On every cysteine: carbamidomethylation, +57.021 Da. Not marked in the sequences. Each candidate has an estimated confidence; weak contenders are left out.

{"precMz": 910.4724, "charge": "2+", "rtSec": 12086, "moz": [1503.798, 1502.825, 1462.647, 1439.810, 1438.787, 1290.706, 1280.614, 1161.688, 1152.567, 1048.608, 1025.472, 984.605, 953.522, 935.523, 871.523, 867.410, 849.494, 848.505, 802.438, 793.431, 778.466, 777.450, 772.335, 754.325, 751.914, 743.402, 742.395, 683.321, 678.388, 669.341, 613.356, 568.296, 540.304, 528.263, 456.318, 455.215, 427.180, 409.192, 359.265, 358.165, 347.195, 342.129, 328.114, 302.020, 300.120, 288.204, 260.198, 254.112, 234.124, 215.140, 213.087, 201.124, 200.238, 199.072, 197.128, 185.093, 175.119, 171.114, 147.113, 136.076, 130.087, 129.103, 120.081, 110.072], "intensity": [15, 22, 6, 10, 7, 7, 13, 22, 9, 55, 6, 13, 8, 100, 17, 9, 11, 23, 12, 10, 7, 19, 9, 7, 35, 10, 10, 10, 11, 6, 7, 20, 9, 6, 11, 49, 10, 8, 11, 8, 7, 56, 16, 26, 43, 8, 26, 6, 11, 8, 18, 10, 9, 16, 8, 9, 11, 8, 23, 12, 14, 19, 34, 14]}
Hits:
1. DTTPDELLSAVM(ox)TAVLK - 99%
Formula: C78H134N18O29S | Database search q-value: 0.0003 | Organism: Homo sapiens | Residues the ladder does not order: D1-T2, P4-E6, M12-A14
Peak assignments:
y1 147.113
y2 260.198
y3 359.265
y6 678.388
y7 777.450
y8 848.505
y9 935.523
y10 1048.608
y11 1161.688
y14 1502.825
y14^2+ 751.914
y15^2+ 802.438
b7 772.335
y1-H2O 129.103
y1-NH3 130.087
y9-CH4SO 871.523
y10-CH4SO 984.605
y14-NH3^2+ 743.402
y15-H2O^2+ 793.431
b2-H2O 199.072
b3-H2O 300.120
b7-H2O 754.325
b8-H2O 867.410
b10-H2O 1025.472
internal-AV 171.114
internal-PD-CO 185.093
internal-LS 201.124
internal-PD 213.087
internal-PDE 342.129
internal-DEL 358.165
internal-PDEL 455.215
internal-PDELL 568.296

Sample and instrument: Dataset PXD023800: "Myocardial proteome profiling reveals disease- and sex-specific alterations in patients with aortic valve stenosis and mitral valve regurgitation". Organism: Homo sapiens. Sample details: run type: pooled QC; method: Q Exactive HF-X, label-free data-dependent acquisition, unfractionated. Cleaved with trypsin. Peptides were fragmented with HCD.